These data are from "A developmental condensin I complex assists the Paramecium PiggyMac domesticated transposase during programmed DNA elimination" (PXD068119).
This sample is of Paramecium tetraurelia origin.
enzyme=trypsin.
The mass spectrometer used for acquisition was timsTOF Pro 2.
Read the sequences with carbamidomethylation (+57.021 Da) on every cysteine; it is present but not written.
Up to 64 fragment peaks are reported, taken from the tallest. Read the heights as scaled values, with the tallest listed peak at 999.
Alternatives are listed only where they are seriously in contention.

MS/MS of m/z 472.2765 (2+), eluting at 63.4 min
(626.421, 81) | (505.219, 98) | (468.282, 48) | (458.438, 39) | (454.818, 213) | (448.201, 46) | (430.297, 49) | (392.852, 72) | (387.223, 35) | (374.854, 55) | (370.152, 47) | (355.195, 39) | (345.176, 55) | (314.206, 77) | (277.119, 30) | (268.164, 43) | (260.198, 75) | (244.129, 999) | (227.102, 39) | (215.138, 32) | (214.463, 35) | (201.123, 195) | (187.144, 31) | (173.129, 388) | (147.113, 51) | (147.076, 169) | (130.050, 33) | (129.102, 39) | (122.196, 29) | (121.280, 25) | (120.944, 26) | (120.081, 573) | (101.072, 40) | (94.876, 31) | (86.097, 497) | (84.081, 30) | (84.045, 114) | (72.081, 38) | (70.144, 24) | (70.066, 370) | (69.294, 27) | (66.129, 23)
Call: SLIATITPQ
Match confidence: 0.95
PTMs: none; Theoretical neutral mass: 942.5386 Da; Precursor mass error: -0.2 ppm; Matched intensity: 63%; Observed mass: 942.538 Da; Order not shown by the fragments: S1-L2, A4-I6
Ions assigned:
(626.421, 81) ? | (505.219, 98) ? | (468.282, 48) b5-H2O | (458.438, 39) ? | (454.818, 213) ? | (448.201, 46) ? | (430.297, 49) ? | (392.852, 72) ? | (387.223, 35) internal ATIT | (374.854, 55) ? | (370.152, 47) ? | (355.195, 39) ? | (345.176, 55) y3 | (314.206, 77) b3 | (277.119, 30) ? | (268.164, 43) ? | (260.198, 75) ? | (244.129, 999) y2 | (227.102, 39) y2-NH3 | (215.138, 32) internal TI | (214.463, 35) ? | (201.123, 195) b2 | (187.144, 31) internal TI-CO | (173.129, 388) a2 | (147.113, 51) ? | (147.076, 169) y1 | (130.050, 33) y1-NH3 | (129.102, 39) ? | (122.196, 29) ? | (121.280, 25) ? | (120.944, 26) ? | (120.081, 573) ? | (101.072, 40) imm(Q) | (94.876, 31) ? | (86.097, 497) imm(L/I) | (84.081, 30) ? | (84.045, 114) imm(Q-NH3) | (72.081, 38) ? | (70.144, 24) ? | (70.066, 370) imm(P) | (69.294, 27) ? | (66.129, 23) ?